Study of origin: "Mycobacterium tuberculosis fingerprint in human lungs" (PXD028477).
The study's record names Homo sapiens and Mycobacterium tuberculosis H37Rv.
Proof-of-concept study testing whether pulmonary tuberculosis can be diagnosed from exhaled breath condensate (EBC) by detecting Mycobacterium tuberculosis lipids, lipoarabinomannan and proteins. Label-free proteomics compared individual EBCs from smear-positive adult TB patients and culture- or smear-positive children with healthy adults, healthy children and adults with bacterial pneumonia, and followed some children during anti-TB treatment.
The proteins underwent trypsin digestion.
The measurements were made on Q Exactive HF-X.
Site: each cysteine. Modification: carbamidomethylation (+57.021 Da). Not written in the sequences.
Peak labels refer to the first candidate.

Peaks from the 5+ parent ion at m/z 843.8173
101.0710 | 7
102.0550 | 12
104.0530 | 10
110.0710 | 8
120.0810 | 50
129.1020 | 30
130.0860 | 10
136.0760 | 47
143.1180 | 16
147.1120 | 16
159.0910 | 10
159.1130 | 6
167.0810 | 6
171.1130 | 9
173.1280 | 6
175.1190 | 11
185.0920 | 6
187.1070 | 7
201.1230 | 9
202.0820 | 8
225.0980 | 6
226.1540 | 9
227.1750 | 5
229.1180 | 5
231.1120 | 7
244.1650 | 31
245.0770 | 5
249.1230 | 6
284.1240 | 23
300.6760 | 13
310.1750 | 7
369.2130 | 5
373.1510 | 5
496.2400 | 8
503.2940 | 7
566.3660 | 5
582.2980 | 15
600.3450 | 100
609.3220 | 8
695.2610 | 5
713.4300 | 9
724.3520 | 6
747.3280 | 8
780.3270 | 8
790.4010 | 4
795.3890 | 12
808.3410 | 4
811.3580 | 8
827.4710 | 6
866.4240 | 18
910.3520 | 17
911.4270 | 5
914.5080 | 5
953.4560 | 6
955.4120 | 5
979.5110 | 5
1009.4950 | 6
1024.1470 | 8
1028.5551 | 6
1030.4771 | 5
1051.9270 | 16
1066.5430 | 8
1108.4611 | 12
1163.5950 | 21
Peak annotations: 101.0710 -> immonium Q, 102.0550 -> immonium E, 110.0710 -> immonium H, 136.0760 -> immonium Y, 175.1190 -> y1, 300.6760 -> y5++, 496.2400 -> b9-H2O++, 503.2940 -> y4, 600.3450 -> y5, 713.4300 -> y6, 811.3580 -> b7, 827.4710 -> y7, 866.4240 -> y15-NH3++, 914.5080 -> y8, 953.4560 -> b24+++, 1009.4950 -> b9, 1028.5551 -> y9
Top candidate: [-17.0265]-QVKDNENVVNEYSSELEKHQLYIDETVNSNIPTNLR
Est. probability: 90%
Modifications: cyclisation to pyroglutamate on the N-terminus; Precursor error: +2.3 ppm; Explained intensity: 36%; Bonds covered: 10 of 35; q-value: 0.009; Protein's organism: Homo sapiens; Precursor neutral mass: 4214.050 Da